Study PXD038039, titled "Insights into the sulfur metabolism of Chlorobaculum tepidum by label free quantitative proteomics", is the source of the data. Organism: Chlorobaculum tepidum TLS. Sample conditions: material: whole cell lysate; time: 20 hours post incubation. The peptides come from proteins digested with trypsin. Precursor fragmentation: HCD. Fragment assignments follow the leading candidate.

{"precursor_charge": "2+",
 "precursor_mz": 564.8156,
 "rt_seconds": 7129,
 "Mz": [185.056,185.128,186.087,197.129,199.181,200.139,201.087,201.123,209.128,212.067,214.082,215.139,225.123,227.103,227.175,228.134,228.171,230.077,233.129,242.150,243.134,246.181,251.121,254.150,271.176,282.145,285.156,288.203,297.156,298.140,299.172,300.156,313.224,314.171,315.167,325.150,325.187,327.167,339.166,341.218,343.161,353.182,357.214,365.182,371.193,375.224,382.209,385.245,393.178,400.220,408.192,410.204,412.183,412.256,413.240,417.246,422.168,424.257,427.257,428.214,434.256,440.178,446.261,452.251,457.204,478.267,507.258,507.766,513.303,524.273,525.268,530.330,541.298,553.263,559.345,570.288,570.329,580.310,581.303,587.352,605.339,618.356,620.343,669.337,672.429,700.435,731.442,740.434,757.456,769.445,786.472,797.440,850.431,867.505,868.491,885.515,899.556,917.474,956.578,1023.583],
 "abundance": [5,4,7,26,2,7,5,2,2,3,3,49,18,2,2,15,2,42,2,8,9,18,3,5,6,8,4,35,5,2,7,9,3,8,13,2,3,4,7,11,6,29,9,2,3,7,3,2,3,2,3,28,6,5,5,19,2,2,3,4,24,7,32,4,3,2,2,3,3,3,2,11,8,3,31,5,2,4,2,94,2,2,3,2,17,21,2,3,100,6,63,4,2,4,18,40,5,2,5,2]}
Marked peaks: y2+ = 246.181 | y3+ = 375.224 | y4+ = 446.261 | y5+ = 559.345 | y6+ = 672.429 | y7+ = 786.472 | y8+ = 899.556 | y9+ = 956.578 | b3+ = 230.077 | b4+ = 343.161 | b5+ = 457.204 | b6+ = 570.288 | y2-H2O+ = 228.171 | y3-H2O+ = 357.214 | y7-NH3+ = 769.445 | b3-H2O+ = 212.067 | b4-H2O+ = 325.150 | b5-NH3+ = 440.178 | b6-NH3+ = 553.263 | a4+ = 315.167 | int GGI = 228.134 | int AEV-H2O = 282.145 | int GIN = 285.156 | int AEV = 300.156 | int IAE = 314.171 | int INL = 341.218 | int NLIA = 412.256 | int IAEV = 413.240 | int LIAE = 427.257
Assignment: DGGINLIAEVK
Match confidence: 99%
Modified residues: none | Error: -1.8 ppm | Cleavages seen: 8 of 10 | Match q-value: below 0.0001 | Protein's organism: Chlorobaculum tepidum
Probably co-isolated: ELQGLGLEIR/2 at m/z 564.32, with b2+ = 243.134 | y2+ = 288.203 | b3+ = 371.193 | y3+ = 417.246 | b4+ = 428.214 | y4+ = 530.330 | b5+ = 541.298 | y5+ = 587.352 | y6+ = 700.435 | y7+ = 757.456 | y8+ = 885.515